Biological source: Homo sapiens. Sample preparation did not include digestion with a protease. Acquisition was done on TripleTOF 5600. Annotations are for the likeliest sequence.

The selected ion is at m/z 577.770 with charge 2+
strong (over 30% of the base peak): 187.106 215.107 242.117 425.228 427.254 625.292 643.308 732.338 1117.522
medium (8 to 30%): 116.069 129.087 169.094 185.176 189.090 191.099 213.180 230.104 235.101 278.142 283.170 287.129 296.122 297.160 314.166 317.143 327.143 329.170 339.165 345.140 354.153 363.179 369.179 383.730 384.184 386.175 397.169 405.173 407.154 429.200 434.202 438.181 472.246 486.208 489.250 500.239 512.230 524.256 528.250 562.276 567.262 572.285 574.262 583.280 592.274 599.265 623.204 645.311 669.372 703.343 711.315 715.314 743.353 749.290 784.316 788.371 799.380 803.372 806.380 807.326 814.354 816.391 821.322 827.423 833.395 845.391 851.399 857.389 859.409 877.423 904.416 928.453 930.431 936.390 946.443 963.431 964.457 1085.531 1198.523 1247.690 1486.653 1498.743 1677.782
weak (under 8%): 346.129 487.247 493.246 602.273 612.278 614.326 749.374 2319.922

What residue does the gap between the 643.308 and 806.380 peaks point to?
Observed 163.072, residue mass 163.063, matched to tyrosine (Y).

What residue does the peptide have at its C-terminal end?
Alanine (A)

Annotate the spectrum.
191.099	y2 +TA
278.142	y3 +S
512.230	y5 +YA
583.280	y6 +A
711.315	y7 +Q
215.107	b2 +DV
572.285	b6
643.308	b7 +A
806.380	b8 +Y
877.423	b9 +A
964.457	b10 +S
625.292	b7-H2O
788.371	b8-H2O
859.409	b9-H2O
946.443	b10-H2O
187.106	a2

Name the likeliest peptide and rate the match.
DVTGAQAYASTA [near certain]

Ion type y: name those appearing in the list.
y2, y3, y5, y6 and y7.

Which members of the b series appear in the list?
b2, b6, b7, b8, b9 and b10.